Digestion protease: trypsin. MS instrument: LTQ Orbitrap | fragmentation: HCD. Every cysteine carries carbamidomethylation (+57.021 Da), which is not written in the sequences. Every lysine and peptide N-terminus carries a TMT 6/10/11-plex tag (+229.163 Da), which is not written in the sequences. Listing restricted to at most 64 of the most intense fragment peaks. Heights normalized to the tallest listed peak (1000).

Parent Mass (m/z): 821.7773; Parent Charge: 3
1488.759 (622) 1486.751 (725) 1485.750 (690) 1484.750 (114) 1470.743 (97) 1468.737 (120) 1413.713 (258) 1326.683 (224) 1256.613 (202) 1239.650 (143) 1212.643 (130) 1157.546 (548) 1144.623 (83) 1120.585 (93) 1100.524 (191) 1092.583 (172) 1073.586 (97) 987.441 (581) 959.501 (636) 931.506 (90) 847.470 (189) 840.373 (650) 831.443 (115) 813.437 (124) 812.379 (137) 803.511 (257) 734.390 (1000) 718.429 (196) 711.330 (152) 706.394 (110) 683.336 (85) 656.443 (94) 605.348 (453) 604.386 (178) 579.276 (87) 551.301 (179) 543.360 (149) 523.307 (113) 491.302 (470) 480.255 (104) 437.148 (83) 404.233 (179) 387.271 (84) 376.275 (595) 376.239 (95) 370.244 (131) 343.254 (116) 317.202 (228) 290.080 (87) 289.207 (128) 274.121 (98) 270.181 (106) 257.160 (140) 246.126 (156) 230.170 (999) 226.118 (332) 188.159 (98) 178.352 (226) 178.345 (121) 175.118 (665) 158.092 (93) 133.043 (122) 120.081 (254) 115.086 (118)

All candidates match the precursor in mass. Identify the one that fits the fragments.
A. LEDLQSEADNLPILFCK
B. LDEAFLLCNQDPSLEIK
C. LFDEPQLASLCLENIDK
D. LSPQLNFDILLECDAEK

The answer is C, LFDEPQLASLCLENIDK. Count of matched b and y ions: 2 for A, 2 for B, 11 for C and 3 for D.

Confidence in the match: 99%
Peak labels: 120.081 = F immonium; 133.043 = C(cam) immonium; 230.170 = whole tag; 343.254 = b1; 376.275 = y1; 491.302 = y2; 604.386 = y3; 605.348 = b3; 706.394 = a4; 718.429 = y4; 734.390 = b4; 813.437 = b5-H2O; 831.443 = b5; 847.470 = y5; 931.506 = a6; 959.501 = b6; 1120.585 = y7; 1212.643 = b9-H2O; 1485.750 = b11-H2O; 1486.751 = b11-NH3